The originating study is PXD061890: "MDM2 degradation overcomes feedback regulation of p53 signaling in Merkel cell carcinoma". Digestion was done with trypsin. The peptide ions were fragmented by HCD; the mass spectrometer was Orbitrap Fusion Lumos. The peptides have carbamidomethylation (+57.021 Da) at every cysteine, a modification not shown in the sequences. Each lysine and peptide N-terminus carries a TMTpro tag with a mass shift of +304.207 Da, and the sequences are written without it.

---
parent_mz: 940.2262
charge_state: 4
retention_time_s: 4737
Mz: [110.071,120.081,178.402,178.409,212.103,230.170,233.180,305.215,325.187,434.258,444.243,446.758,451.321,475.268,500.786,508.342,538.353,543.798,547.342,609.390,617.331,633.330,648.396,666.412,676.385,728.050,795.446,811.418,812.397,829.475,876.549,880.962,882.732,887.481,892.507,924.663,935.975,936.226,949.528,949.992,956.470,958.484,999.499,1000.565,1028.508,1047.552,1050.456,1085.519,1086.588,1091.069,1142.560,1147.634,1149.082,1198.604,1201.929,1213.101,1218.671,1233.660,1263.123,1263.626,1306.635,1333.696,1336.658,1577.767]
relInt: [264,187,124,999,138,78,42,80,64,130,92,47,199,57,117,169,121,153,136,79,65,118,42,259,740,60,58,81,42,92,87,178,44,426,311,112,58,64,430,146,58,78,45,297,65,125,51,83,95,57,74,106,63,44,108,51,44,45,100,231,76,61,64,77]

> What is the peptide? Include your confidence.
1) EIEPNLFADEDSPVHGDILEFHGPEGTGK	99%

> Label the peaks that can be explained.
imm. H = 110.071 | imm. F = 120.081 | internal-PN = 212.103 | intact tag = 305.215 | internal-PNL = 325.187 | b1 = 434.258 | y6^2 = 446.758 | y1 = 451.321 | y7^2 = 475.268 | y2 = 508.342 | y8^2 = 543.798 | b2 = 547.342 | y3 = 609.390 | y9^2 = 617.331 | y15^3 = 633.330 | a3 = 648.396 | y4 = 666.412 | b3 = 676.385 | y14^2 = 880.962 | b5 = 887.481 | y6 = 892.507 | precursor-NH3^4 = 935.975 | precursor-NH3^4 M+1 = 936.226 | y7 = 949.528 | b15^2 = 999.499 | b6 = 1000.565 | y17^2 = 1047.552 | b17^2 = 1085.519 | y8 = 1086.588 | y18^2 = 1091.069 | b7 = 1147.634 | b19^2 = 1198.604 | y20^2 = 1213.101 | b8 = 1218.671 | y9 = 1233.660 | b20^2 = 1263.123 | b20^2 M+1 = 1263.626 | b9 = 1333.696 | b21^2 = 1336.658 | b11 = 1577.767

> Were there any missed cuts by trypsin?
None present.

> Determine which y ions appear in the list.
y1, y2, y3, y4, y6, y7, y8, y9, y14, y15, y17, y18 and y20.

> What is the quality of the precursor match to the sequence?
Taking 940.2265 as the calculated m/z, the error equals -0.3 ppm.

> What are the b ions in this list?
b1, b2, b3, b5, b6, b7, b8, b9, b11, b15, b17, b19, b20 and b21.